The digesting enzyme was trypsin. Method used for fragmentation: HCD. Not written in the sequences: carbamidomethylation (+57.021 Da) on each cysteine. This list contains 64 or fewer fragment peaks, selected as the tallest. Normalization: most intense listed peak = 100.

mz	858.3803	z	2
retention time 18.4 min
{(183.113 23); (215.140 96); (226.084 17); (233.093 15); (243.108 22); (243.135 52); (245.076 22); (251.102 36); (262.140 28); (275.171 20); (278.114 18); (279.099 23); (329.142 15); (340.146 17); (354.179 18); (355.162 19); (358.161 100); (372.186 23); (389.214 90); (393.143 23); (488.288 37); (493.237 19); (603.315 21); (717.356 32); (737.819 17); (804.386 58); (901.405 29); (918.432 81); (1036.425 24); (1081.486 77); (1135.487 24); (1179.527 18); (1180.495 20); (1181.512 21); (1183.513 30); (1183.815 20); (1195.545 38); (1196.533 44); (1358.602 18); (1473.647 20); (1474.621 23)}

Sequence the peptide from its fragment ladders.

The precursor m/z of 858.3803 at charge 2+ translates to a neutral mass of 1714.746 Da.

y ladder, read from the C-terminal end, beginning with water plus a proton (19.018):
y2 275.171: +256.153 = a gap consistent with K + Q
y3 389.214: +114.043 = N
y4 488.288: +99.074 = V
y5 603.315: +115.027 = D
y6 717.356: +114.041 = N
y7 804.386: +87.030 = S
y8 918.432: +114.046 = N
y9 1081.486: +163.054 = Y
y10 1195.545: +114.059 = N
y11 1358.602: +163.057 = Y
y12 1473.647: +115.045 = D
Remaining mass between the last y ion and MH+: 242.11 = a gap consistent with N + Q

b-ion ladder, read starting at the N-terminus, from a single proton (1.007):
b2 243.135: +242.128 = a gap consistent with E + L/I, or K + N
b3 358.161: +115.026 = D

Reading, N- to C-terminus: {242.128}DYNYNSNDVN{256.153} (unresolved stretches are given as masses).

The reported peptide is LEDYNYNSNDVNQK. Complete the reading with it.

LE weighs 242.127, for the gap of 242.128.
QK weighs 256.154, for the gap of 256.153.
The peptide's calculated mass is 1714.743 Da.

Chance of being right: 99%
Annotated peaks:
| m/z | ion |
|---|---|
| 215.14 | a2 |
| 243.11 | internal-NQ |
| 243.14 | b2 |
| 245.08 | internal-ED |
| 251.10 | internal-DY-CO |
| 275.17 | y2 |
| 278.11 | internal-YN |
| 279.10 | internal-DY |
| 340.15 | b3-H2O |
| 358.16 | b3 |
| 372.19 | y3-NH3 |
| 389.21 | y3 |
| 393.14 | internal-DYN |
| 488.29 | y4 |
| 603.32 | y5 |
| 717.36 | y6 |
| 804.39 | y7 |
| 901.41 | y8-NH3 |
| 918.43 | y8 |
| 1081.49 | y9 |
| 1195.55 | y10 |
| 1358.60 | y11 |
| 1473.65 | y12 |